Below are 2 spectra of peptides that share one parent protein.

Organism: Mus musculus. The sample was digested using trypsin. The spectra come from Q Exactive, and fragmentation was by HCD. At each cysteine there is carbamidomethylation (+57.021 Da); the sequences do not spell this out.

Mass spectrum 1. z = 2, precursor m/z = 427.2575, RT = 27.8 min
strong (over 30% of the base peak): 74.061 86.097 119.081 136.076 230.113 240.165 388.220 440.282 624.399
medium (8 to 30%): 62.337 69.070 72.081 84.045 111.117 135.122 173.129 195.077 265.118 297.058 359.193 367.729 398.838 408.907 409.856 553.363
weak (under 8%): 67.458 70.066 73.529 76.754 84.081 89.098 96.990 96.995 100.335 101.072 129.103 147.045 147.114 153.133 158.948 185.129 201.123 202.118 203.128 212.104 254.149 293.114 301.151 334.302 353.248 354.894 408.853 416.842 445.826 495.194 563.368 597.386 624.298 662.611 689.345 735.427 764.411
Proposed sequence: TQAISISK[Label:13C(6)]
Assignment confidence: almost certain
Runners-up: none
Assigned peaks:
* 74.061 = a1
* 624.399 = y6
* 230.113 = b2
* 440.282 = y4
* 240.165 = y2
* 86.097 = immonium L/I
* 84.045 = immonium Q-NH3
* 367.729 = y7-H2O++
* 135.122 = y1-H2O
* 553.363 = y5
* 153.133 = y1
* 735.427 = y7-NH3
* 212.104 = b2-H2O
* 301.151 = b3
* 353.248 = y3
* 101.072 = immonium Q
* 202.118 = a2

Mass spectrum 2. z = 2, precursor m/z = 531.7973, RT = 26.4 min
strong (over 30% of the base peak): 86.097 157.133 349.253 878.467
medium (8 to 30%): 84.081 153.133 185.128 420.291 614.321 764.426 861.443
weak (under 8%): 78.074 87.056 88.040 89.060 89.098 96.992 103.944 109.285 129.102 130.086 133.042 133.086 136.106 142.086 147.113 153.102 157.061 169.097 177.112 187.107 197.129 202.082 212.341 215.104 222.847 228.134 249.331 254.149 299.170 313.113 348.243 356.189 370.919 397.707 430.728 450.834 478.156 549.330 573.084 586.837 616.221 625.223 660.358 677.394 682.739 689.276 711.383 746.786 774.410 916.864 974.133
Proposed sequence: AINSQEAPVK[Label:13C(6)]
Assignment confidence: almost certain
Runners-up: none
Assigned peaks:
* 157.133 = a2
* 86.097 = immonium L/I
* 878.467 = y8
* 349.253 = y3
* 185.128 = b2
* 420.291 = y4
* 764.426 = y7
* 153.133 = y1
* 861.443 = y8-NH3
* 549.330 = y5
* 677.394 = y6
* 202.082 = internal NS
* 660.358 = y6-NH3
* 430.728 = y8-H2O++
* 197.129 = internal PV
* 87.056 = immonium N
* 299.170 = b3
* 136.106 = y1-NH3
* 228.134 = internal IN
* 169.097 = internal AP

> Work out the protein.
Huntingtin-interacting protein 1-related protein (Hip1r, Q9JKY5).

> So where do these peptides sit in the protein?
TQAISISK (30-37), AINSQEAPVK (38-47).

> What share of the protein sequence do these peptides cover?
Covered residues: 18/1068 (2%).